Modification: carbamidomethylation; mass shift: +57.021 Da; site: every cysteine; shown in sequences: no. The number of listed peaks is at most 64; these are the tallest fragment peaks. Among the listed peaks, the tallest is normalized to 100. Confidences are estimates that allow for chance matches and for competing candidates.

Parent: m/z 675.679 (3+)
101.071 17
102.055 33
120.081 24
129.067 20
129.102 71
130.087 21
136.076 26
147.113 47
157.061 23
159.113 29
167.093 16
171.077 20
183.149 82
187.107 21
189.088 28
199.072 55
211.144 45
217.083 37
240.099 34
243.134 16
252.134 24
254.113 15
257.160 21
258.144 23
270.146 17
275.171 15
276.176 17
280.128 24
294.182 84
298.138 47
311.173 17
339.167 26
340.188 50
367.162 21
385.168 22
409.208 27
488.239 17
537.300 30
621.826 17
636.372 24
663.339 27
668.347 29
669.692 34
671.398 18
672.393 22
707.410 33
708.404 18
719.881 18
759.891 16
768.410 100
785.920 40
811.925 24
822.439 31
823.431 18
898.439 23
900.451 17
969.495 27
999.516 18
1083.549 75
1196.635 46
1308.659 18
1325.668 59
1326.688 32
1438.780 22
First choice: ESVSSPIELNFDAVKDFK
Chance of being right: 0.99
Other contenders: none close
Molecular formula: C91H141N21O31; Theoretical neutral mass: 2024.0102 Da; Matched intensity: 64%; Protein match: Cytochrome b-c1 complex subunit 2, mitochondrial (QCR2, P07257); Organism: Saccharomyces cerevisiae; Specificity: one end was not made by the enzyme; Residues whose order the peaks leave open: E1-S2, V3-S4
Annotated peaks:
- 147.113: y1
- 294.182: y2
- 409.208: y3
- 537.300: y4
- 636.372: y5
- 707.410: y6
- 822.439: y7
- 969.495: y8
- 1083.549: y9
- 1196.635: y10
- 1325.668: y11
- 663.339: y11^2
- 719.881: y12^2
- 768.410: y13^2
- 811.925: y14^2
- 217.083: b2
- 129.102: y1-18
- 130.087: y1-17
- 1308.659: y11-17
- 759.891: y13-17^2
- 199.072: b2-18
- 298.138: b3-18
- 385.168: b4-18
- 102.055: a1
- 189.088: a2
- 159.113: internal SV-28
- 183.149: internal PI-28
- 187.107: internal SV
- 211.144: internal PI
- 243.134: internal IE
- 340.188: internal PIE
- 120.081: imm(F)

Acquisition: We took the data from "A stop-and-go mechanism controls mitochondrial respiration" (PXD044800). Organism: Saccharomyces cerevisiae. Sample conditions: material: mitochondria. Digested with trypsin. The instrument used was Orbitrap Exploris 480.